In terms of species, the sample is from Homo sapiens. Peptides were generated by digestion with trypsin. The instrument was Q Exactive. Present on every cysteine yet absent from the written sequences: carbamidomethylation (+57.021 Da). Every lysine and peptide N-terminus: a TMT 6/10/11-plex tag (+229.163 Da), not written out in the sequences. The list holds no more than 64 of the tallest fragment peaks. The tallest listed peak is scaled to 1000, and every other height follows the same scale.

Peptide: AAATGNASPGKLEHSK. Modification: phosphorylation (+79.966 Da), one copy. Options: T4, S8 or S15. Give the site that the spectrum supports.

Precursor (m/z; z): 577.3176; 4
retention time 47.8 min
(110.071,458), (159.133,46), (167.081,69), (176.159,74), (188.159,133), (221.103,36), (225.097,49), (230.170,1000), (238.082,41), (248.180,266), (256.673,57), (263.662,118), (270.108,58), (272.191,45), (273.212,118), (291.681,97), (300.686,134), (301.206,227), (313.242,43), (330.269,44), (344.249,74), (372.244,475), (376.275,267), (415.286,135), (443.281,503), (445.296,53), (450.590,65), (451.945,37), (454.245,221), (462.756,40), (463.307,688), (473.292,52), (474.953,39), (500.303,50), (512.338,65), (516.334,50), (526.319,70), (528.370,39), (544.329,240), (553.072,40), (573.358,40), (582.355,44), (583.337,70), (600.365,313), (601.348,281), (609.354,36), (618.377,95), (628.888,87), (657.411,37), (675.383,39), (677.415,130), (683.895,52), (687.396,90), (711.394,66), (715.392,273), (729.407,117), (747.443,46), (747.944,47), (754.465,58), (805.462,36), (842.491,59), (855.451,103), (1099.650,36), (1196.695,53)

Answer: S8 (AAATGNAS(ph)PGKLEHSK). b(4) at 544.329, b(5) at 601.348 and b(6) at 715.392 can be matched with the modification on S8, but not with it on T4. S8 accounts for y(3)(2+) at 300.686, y(2) at 463.307 and y(3) at 600.365, which S15 cannot do.

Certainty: secure, 99%
Annotated peaks: 376.275 y(1); 463.307 y(2); 600.365 y(3); 300.686 y(3)(2+); 729.407 y(4); 842.491 y(5); 628.888 y(7)(2+); 677.415 y(8)(2+); 451.945 y(8)(3+); 301.206 b(1); 372.244 b(2); 443.281 b(3); 544.329 b(4); 601.348 b(5); 715.392 b(6); 445.296 y(2)-18; 582.355 y(3)-18; 291.681 y(3)-18(2+); 711.394 y(4)-18; 747.443 y(10)-98(2+); 526.319 b(4)-18; 583.337 b(5)-18; 855.451 b(8)-98; 683.895 b(11)-98(2+); 273.212 a(1); 344.249 a(2); 415.286 a(3); 516.334 a(4); 573.358 a(5); 687.396 a(6); 225.097 internal HS; 512.338 internal PGK; 528.370 internal GKL; 657.411 internal GKLE; 754.465 internal PGKLE; 110.071 imm H; 230.170 intact tag; 747.944 y(10)-98(2+) M+1